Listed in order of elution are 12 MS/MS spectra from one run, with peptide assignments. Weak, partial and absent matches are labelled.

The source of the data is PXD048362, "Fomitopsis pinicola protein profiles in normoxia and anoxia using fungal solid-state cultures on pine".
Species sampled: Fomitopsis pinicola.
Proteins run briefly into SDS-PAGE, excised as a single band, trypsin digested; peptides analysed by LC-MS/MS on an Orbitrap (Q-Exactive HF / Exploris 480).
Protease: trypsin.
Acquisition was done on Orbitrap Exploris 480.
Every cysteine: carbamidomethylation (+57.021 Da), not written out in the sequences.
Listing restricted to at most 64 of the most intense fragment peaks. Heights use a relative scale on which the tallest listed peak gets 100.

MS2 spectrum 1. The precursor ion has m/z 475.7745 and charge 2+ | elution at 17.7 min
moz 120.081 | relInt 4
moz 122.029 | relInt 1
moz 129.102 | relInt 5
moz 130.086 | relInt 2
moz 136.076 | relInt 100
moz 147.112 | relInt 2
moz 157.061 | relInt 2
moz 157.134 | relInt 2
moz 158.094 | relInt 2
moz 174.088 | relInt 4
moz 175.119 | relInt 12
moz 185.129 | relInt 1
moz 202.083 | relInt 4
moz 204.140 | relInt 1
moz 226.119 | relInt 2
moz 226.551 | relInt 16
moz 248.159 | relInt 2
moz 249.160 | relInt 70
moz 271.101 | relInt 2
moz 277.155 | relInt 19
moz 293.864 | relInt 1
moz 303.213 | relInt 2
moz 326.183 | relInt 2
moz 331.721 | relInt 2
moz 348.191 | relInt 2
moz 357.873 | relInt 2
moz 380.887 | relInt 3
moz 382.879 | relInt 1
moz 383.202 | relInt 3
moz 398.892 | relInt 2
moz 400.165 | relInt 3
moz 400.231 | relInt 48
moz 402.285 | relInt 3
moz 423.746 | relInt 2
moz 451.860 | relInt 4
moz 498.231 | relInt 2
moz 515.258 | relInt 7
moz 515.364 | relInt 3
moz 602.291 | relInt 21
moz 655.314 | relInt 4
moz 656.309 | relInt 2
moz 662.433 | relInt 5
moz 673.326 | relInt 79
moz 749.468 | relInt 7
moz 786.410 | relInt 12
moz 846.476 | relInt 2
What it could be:
* NSSFIVKR (90%)
Assigned peaks:
y1	175.119
y6	749.468
y5	662.433
immonium F	120.081
a2	174.088
b2	202.083
y4	515.364
y3	402.285
y5++	331.721
y1-NH3	158.094
y2	303.213
b3-H2O	271.101
Likely also present: YLASDGPAR [z=2] - b2 277.155, b3 348.191, y4 400.231, y5 515.258, y6 602.291, y7 673.326, y8 786.410

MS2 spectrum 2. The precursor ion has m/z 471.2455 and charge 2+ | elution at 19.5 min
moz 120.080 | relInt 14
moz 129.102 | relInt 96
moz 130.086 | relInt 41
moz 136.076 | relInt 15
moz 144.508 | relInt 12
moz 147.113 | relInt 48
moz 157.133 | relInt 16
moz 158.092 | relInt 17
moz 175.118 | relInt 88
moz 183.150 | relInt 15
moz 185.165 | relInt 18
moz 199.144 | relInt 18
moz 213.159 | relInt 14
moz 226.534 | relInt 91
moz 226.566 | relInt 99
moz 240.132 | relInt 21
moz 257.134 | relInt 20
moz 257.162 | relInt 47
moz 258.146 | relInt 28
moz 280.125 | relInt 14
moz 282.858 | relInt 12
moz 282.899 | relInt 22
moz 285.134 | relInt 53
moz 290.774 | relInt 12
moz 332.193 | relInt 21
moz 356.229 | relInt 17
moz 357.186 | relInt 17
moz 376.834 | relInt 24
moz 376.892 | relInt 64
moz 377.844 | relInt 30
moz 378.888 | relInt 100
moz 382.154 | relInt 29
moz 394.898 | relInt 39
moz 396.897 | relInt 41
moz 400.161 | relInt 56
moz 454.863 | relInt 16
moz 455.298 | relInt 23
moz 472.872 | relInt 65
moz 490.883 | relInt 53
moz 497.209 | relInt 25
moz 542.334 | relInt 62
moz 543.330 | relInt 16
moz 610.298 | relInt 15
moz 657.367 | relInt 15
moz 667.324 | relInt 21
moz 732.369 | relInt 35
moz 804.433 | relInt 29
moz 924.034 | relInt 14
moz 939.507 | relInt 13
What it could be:
* HFDPIGQK (99%)
Assigned peaks:
y1-H2O	129.102
y5	542.334
b3	400.161
b2	285.134
y1	147.113
y2-H2O	257.162
y1-NH3	130.086
y7	804.433
b3-H2O	382.154
y2-NH3	258.146
b4	497.209
y3	332.193
b6	667.324
y6	657.367
b5	610.298
immonium F	120.080

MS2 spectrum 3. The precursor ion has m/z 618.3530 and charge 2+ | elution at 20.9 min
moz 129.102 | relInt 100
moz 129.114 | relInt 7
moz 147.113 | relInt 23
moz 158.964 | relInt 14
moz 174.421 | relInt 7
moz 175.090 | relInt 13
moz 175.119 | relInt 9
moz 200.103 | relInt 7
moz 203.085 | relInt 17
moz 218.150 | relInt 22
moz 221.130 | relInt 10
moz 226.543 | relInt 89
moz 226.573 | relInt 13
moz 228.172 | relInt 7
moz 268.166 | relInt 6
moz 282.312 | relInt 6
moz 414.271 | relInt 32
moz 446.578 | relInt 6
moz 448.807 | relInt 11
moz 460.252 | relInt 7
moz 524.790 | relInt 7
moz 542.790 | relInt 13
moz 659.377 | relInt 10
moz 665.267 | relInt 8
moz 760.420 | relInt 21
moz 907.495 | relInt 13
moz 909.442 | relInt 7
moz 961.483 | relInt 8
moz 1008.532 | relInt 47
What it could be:
* KVTFTGSTPVAK (99%)
Assigned peaks:
y1-H2O	129.102
y10	1008.532
y4	414.271
y1	147.113
y2	218.150
y8	760.420
y9	907.495
y7	659.377
b2	228.172
b9++	460.252
int(PVA)	268.166

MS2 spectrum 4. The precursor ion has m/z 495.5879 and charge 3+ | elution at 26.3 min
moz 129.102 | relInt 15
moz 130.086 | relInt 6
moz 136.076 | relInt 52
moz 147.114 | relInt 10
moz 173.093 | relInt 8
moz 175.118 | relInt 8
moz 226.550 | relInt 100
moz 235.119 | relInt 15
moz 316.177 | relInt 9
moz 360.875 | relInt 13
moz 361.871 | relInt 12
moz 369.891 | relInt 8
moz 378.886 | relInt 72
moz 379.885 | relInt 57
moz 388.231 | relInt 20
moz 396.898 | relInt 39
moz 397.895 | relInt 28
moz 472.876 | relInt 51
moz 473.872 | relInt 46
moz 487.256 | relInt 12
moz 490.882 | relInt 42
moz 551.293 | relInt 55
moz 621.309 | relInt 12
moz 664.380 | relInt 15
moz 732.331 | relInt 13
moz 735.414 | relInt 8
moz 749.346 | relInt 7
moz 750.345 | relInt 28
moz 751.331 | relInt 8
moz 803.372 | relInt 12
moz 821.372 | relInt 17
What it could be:
* HPVTGEEAIYVNR (99%)
Assigned peaks:
y4	551.293
immonium Y	136.076
b7	750.345
y3	388.231
b8	821.372
b2	235.119
y5	664.380
b7-H2O	732.331
b8-H2O	803.372
b6	621.309
b3-H2O	316.177
y6	735.414
y1	175.118

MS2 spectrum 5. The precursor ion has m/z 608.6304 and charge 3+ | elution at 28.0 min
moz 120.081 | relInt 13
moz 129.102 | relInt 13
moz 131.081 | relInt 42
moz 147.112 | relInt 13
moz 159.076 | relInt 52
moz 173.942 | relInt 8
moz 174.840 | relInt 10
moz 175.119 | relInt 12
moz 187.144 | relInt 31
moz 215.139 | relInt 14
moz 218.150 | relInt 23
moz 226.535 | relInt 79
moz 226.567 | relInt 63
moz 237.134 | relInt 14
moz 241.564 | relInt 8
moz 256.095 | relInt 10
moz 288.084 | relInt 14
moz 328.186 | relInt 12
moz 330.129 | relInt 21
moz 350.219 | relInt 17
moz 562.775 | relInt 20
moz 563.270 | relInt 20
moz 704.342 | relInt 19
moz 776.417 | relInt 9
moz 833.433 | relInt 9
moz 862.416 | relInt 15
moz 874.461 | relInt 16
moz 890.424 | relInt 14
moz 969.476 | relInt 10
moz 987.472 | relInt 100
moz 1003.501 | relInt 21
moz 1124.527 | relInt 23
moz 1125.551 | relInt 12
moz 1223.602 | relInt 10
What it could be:
* TGDDVIVHPSVNNEEAK (90%)
Assigned peaks:
y9	987.472
b2	159.076
a2	131.081
y2	218.150
y10	1124.527
int(DDV)	330.129
y10++	562.775
int(IVH)	350.219
y8	890.424
int(VH)	237.134
int(GDD)	288.084
y1-H2O	129.102
y1	147.112
int(DVI)	328.186
y11	1223.602
b3-H2O	256.095

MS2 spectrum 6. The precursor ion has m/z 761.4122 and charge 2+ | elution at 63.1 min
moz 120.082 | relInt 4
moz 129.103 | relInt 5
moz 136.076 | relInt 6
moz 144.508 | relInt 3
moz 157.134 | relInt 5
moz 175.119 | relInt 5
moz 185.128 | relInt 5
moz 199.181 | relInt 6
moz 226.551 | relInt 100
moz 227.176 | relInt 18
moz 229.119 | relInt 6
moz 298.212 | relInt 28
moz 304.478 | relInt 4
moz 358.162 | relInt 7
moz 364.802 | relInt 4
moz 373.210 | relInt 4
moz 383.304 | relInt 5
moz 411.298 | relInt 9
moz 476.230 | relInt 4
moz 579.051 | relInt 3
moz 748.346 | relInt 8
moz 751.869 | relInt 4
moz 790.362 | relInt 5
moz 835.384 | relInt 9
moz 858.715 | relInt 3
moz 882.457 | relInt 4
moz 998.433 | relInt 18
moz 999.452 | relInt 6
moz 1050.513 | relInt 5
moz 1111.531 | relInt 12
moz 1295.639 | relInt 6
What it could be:
* ILAAGPKANGFYGSR (60%)
Assigned peaks:
b3	298.212
b2	227.176
immonium Y	136.076
y13	1295.639
a2	199.181
y1	175.119
immonium F	120.082
Likely also present: IDELFLDNSTPEK [z=2] - b2 229.119, b3 358.162, y3 373.210, y7 790.362, y9 1050.513

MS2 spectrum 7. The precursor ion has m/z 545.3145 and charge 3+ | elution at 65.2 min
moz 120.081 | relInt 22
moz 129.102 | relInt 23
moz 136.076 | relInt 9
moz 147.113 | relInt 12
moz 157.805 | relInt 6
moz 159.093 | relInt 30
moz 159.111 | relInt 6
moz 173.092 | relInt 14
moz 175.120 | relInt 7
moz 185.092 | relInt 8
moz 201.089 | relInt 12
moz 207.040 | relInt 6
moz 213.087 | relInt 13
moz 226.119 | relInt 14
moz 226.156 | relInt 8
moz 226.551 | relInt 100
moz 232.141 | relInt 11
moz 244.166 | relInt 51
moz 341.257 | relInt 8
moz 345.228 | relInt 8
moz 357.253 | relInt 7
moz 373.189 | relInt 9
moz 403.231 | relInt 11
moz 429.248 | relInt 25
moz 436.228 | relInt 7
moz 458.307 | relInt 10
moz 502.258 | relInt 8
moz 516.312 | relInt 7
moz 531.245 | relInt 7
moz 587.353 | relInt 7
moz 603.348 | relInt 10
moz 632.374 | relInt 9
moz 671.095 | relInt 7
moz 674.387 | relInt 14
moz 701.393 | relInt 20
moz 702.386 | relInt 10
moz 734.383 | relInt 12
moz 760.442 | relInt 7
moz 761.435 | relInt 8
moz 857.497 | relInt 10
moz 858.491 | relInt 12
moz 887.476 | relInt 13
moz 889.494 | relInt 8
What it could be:
* SPEAHVLLLASIANAK (90%)
Assigned peaks:
y1-H2O	129.102
y7	674.387
b7	734.383
y1	147.113
y4	403.231
y6	603.348
b2	185.092
y5	516.312
Likely also present: AEWNELLGR [z=2] - y1 175.120, b2 201.089, y2 232.141, y4 458.307, y5 587.353, y6 701.393, y7 887.476

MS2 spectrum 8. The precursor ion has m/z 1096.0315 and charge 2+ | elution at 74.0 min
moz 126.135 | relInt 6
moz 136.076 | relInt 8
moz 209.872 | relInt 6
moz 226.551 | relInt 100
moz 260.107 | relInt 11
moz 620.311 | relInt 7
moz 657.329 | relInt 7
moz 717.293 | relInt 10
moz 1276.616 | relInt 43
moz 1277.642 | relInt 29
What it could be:
* VCVQDDVVPQGAGFVDMQVK (60%)
Assigned peaks:
y12	1276.616
b2	260.107
b6	717.293
y5	620.311

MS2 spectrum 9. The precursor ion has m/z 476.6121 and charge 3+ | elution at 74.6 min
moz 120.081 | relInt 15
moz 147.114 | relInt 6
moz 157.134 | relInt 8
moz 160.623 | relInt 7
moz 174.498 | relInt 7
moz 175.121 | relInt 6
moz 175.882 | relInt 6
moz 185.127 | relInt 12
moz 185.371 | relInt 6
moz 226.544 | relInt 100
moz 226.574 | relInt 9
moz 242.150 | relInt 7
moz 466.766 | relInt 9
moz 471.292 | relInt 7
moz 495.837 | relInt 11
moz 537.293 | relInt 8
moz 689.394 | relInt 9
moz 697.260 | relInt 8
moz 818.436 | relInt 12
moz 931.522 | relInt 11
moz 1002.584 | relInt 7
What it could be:
* AGILAALESLRGEK (90%)
Assigned peaks:
y7	818.436
y8	931.522
y6	689.394
b3	242.150
y1	147.114

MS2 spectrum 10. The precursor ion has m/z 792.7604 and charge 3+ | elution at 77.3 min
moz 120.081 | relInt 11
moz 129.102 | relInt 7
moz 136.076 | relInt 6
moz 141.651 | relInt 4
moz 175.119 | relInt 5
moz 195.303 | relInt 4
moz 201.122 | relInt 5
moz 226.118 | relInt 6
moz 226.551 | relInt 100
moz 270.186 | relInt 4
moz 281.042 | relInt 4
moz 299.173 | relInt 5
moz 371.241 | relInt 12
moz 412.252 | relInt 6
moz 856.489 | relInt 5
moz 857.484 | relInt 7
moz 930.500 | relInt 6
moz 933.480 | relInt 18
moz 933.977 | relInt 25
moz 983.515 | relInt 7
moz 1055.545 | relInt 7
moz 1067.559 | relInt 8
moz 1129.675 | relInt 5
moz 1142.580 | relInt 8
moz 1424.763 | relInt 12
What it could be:
* AAIGVVPQDTPLFHSNVLENVR (90%)
Assigned peaks:
y16++ isotope	933.977
y16++	933.480
y12	1424.763
immonium F	120.081
y9	1067.559
y8	930.500
b5	412.252
y1	175.119

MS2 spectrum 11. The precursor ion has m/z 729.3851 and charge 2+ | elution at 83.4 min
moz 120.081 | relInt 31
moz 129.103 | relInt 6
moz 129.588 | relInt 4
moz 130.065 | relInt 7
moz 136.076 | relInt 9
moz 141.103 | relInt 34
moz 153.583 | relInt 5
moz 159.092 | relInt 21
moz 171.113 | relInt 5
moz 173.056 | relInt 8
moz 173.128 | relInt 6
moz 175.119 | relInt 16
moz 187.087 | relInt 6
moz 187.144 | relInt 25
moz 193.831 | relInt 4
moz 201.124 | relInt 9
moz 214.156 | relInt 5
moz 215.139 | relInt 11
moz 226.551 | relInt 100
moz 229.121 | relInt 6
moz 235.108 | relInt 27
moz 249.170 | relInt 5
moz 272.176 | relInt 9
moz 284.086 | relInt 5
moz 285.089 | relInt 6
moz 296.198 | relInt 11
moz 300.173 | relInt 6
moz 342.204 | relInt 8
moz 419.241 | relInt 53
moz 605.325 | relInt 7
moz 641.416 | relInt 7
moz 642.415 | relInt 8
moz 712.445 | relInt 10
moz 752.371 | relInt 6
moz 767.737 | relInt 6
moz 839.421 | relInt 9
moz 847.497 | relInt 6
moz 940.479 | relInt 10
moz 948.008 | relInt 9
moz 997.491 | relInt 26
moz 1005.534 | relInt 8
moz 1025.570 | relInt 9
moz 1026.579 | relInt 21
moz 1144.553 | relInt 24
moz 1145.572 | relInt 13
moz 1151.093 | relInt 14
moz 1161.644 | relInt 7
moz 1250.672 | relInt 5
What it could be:
* LSIFGTSFEVTTR (99%)
Assigned peaks:
immonium F	120.081
y9	997.491
y10	1144.553
y1	175.119
b3-H2O	296.198
y8	940.479
b2	201.124
y7	839.421
y5	605.325
a2	173.128

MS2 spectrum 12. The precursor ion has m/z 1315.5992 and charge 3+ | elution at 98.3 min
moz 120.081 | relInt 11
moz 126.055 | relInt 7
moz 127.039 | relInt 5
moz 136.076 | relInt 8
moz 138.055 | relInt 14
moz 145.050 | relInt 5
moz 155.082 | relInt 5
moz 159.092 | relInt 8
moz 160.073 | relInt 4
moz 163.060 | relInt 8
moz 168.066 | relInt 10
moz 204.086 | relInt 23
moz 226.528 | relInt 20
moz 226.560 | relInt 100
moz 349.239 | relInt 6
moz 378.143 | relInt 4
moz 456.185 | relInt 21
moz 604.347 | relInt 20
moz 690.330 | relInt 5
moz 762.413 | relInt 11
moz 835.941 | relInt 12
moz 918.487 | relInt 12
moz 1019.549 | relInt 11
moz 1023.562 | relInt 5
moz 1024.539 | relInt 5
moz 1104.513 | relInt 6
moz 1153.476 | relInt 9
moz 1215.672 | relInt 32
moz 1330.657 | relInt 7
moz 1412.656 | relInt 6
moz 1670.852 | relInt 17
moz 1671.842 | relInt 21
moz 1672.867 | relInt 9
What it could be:
* DAFNDITSGSNPGCGTNGFYAQPGWDPVTGVGTPNFVK (60%)
Assigned peaks:
y12	1215.672
int(PGWD)	456.185
y16 isotope	1671.842
y5	604.347
y16	1670.852
y16++	835.941
immonium F	120.081
y10	1019.549
y7	762.413
immonium W	159.092
immonium Y	136.076